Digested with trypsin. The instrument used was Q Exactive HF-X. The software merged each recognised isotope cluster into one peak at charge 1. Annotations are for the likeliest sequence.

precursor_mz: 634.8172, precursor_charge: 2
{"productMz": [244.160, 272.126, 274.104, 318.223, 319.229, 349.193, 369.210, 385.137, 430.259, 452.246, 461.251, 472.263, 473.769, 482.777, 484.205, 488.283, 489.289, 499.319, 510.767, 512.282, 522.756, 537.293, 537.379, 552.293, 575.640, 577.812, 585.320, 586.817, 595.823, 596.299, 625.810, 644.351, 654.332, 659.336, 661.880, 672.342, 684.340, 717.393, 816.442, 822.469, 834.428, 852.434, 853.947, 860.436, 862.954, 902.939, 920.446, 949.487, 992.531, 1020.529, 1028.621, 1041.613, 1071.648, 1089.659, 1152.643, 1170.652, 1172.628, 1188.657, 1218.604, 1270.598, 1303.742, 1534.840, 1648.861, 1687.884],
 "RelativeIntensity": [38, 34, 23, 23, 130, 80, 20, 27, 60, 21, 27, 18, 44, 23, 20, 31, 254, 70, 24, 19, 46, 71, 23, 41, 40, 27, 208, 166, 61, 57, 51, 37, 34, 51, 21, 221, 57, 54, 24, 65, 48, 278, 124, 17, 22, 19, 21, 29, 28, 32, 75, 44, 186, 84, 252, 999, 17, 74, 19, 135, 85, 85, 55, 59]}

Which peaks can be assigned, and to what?
319.229 y3, 349.193 b3, 499.319 y5-H3PO4, 510.767 b10-H3PO4^2, 625.810 p-H2O^2, 654.332 b6-H2O, 672.342 b6, 822.469 y8-H3PO4, 852.434 b8-H3PO4, 920.446 y8, 949.487 b9-H3PO4, 1020.529 b10-H3PO4, 1041.613 y10-H3PO4

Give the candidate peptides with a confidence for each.
EGR(+6)PPEPT(ph)PAK(+4) (99%)

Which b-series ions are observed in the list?
b3 and b6.

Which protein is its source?
Serine/arginine repetitive matrix protein 2 (SRRM2, Q9UQ35), residues 2592 to 2602.

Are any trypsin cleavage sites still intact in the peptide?
No site was missed.

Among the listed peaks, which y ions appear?
y3 and y8.